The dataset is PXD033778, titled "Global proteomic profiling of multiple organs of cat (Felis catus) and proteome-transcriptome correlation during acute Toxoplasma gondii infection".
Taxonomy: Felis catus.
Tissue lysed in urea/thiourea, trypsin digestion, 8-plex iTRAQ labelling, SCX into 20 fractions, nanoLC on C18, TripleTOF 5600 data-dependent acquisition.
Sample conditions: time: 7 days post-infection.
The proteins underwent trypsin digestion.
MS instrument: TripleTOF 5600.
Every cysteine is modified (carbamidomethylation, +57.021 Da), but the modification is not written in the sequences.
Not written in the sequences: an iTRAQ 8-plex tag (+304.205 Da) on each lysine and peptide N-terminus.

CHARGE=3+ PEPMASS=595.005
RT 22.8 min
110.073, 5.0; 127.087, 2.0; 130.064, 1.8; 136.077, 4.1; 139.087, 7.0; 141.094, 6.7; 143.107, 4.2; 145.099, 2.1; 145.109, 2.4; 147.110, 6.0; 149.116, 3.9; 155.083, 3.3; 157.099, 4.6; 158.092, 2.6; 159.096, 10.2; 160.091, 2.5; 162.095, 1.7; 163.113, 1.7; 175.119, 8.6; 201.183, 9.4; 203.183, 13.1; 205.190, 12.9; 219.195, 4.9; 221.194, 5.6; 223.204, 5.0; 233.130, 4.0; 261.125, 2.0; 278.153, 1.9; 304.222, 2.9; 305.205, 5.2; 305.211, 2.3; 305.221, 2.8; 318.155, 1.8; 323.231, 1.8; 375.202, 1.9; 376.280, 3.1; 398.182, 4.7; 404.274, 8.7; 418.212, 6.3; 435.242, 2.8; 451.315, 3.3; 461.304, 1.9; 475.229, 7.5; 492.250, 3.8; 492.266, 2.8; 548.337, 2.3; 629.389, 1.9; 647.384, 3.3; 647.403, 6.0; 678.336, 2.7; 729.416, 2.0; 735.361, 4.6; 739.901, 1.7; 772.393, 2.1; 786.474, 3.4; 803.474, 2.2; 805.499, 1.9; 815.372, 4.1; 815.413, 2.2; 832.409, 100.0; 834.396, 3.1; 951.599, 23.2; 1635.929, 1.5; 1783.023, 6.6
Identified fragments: y7 at 832.41 | b3 at 951.60 | b1 at 404.27 | y1 at 175.12 | y4-NH3 at 475.23 | y3-NH3 at 418.21 | PGWG internal at 398.18 | y6 at 735.36 | imm(Y) at 136.08 | y7-NH3 at 815.37 | PY-CO internal at 233.13 | y4 at 492.25 | PG internal at 155.08 | a1 at 376.28 | y3 at 435.24 | y5 at 678.34 | y1-NH3 at 158.09 | intact tag at 305.21 | KD internal at 548.34 | PG-CO internal at 127.09 | PY internal at 261.13
Peptide candidates: {"VKDPGWGPYR": "confident, 99%"}
PTMs: only the fixed ones; Chemical formula: C69[13C]14H127N21[15N]2O20; Theoretical neutral mass: 1782.0038 Da; Intensity explained: 54%; Bond coverage: 7 of 9; Protein match: beta-glucosidase (KL, A0ABI7ZBP2)